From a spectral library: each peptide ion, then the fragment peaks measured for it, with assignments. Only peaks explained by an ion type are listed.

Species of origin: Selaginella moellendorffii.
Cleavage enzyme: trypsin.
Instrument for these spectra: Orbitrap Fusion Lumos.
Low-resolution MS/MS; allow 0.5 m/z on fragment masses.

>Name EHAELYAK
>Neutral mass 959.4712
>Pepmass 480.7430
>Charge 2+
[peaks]
249.14 [20](b2-H2O) 381.38 [25](y3) 471.98 [999](p-H2O++) 694.53 [85](y6) 695.50 [23](y6 M+1)
Conf.: 99%